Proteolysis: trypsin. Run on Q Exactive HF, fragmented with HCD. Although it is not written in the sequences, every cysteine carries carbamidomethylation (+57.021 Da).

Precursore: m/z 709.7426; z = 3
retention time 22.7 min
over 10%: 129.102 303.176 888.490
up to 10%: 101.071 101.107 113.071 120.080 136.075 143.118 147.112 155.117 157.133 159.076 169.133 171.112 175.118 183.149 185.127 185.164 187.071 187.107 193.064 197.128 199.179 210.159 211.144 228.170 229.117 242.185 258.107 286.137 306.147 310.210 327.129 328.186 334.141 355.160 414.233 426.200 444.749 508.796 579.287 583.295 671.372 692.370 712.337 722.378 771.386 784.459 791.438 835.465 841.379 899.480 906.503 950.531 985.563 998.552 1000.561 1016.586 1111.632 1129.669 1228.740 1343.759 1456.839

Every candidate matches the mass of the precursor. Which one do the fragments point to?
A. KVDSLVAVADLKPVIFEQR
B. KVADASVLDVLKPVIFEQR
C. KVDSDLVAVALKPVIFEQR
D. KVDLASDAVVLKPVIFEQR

Select B (KVADASVLDVLKPVIFEQR).

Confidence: almost certain
Ions assigned: 175.118 y1; 303.176 y2; 579.287 y4; 692.370 y5; 791.438 y6; 888.490 y7; 444.749 y7++; 1016.586 y8; 508.796 y8++; 1129.669 y9; 1228.740 y10; 1343.759 y11; 1456.839 y12; 950.531 y17++; 228.170 b2; 414.233 b4; 671.372 b7; 784.459 b8; 899.480 b9; 998.552 b10; 1111.632 b11; 906.503 y16-NH3++; 210.159 b2-H2O; 211.144 b2-NH3; 101.107 a1; 143.118 VA-CO internal; 159.076 AS internal; 169.133 PV-CO internal; 171.112 VA internal; 187.071 AD internal; 187.107 SV internal; 197.128 PV internal; 229.117 LD internal; 242.185 LK internal; 258.107 EQ internal; 286.137 VAD internal; 310.210 PVI internal; 328.186 VLD internal; 101.071 immonium Q; 120.080 immonium F